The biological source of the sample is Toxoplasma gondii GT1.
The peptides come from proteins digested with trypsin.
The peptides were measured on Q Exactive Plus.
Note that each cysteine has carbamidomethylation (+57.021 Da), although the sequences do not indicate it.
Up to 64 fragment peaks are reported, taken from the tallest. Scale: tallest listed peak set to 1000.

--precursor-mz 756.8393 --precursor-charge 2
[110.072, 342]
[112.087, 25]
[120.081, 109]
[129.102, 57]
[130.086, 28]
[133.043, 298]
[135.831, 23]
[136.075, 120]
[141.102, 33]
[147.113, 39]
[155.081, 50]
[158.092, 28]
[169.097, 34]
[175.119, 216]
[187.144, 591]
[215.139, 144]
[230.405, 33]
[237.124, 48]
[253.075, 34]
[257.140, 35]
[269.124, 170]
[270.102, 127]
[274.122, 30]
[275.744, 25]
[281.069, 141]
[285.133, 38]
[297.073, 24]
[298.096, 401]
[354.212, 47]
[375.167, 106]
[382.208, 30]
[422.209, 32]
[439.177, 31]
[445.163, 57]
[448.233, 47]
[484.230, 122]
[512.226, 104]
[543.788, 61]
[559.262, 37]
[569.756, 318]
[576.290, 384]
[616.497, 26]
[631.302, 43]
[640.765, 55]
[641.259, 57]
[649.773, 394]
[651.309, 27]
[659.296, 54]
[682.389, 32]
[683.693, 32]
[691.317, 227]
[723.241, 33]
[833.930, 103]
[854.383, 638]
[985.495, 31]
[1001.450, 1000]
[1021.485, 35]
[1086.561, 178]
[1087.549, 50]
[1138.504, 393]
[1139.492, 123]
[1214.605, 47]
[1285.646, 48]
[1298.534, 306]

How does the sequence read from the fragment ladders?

The precursor m/z of 756.8393 at charge 2+ translates to a neutral mass of 1511.664 Da.

y ladder, starting at 19.018 for water plus a proton, read from the C-terminus:
y1 175.119: +156.101 = R
y3 448.233: +273.114 = a gap that may be C(+57.02) + L/I, or S + W (this step gives no order)
y4 576.290: +128.057 = Q
y5 691.317: +115.027 = D
y6 854.383: +163.066 = Y
y7 1001.450: +147.067 = F
y8 1138.504: +137.054 = H
y9 1298.534: +160.030 = C(+57.02)
Remaining mass between the last y ion and MH+: 214.14 = a gap that may be L/I + T (this step gives no order)

b series, N-terminal residue first, counted from a proton (1.007):
b2 215.139: +214.132 = a gap that may be L/I + T (this step gives no order)
b3 375.167: +160.028 = C(+57.02)
b4 512.226: +137.059 = H
b5 659.296: +147.070 = F

That gives [214.132 Da]CHFYDQ[273.114 Da]R; these steps do not settle the rest.

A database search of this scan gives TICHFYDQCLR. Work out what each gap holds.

- TI: calculated 214.132, observed 214.132
- C[Carbamidomethyl]L: calculated 273.115, observed 273.114
The peptide's calculated mass is 1511.665 Da.

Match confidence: very high, 99%
Annotated peaks: 110.07: Imm-H, 112.09: Imm-R-NH3, 120.08: Imm-F, 133.04: Imm-C(cam), 136.08: Imm-Y, 158.09: y1-NH3, 175.12: y1, 187.14: a2, 215.14: b2, 257.14: internal HF-CO, 270.10: internal CH-CO, 274.12: internal IC, 285.13: internal HF, 298.10: internal CH, 375.17: b3, 445.16: internal CHF, 448.23: y3, 484.23: a4, 512.23: b4, 559.26: y4-NH3, 569.76: y8 2+, 576.29: y4, 631.30: a5, 640.77: y9-H2O 2+, 641.26: y9-NH3 2+, 649.77: y9 2+, 659.30: b5, 691.32: y5, 854.38: y6, 1001.45: y7, 1138.50: y8, 1298.53: y9